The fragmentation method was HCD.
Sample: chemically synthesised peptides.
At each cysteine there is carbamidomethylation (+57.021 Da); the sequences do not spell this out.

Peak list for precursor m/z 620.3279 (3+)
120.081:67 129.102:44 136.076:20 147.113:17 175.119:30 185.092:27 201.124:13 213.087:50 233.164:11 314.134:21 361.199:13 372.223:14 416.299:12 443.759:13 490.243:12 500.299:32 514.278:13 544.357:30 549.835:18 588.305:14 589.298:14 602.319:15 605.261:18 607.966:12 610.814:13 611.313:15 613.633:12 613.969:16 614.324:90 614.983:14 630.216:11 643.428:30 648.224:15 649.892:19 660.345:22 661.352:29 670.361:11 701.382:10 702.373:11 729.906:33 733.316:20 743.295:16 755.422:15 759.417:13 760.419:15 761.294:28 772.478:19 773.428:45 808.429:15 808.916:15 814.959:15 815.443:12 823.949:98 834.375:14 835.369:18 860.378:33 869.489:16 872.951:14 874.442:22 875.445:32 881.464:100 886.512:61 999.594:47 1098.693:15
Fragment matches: 881.464: y15(2+) | 823.949: y14(2+) | 614.324: prec-H2O(3+) | 886.512: y7 | 213.087: b2 | 999.594: y8 | 773.428: y13(2+) | 860.378: b8 | 729.906: y12(2+) | 500.299: y8(2+) | 544.357: y4 | 175.119: y1 | 643.428: y5 | 185.092: a2 | 314.134: b3 | 772.478: y6 | 649.892: y11(2+) | 549.835: y9(2+) | 743.295: b7-H2O | 869.489: y7-NH3 | 648.224: b6 | 872.951: y15-NH3(2+) | 443.759: y7(2+) | 201.124: int(SL) | 416.299: y3 | 815.443: y14-NH3(2+) | 630.216: b6-H2O
Rank 1: PDTSCSLVLNEVQKLR (99%)
Modifications: only the fixed ones | Theoretical neutral mass: 1857.9618 Da | Precursor error: +0.0 ppm | Matched intensity: 57% | Bond coverage: 14 of 15 | Measured neutral mass: 1857.962 Da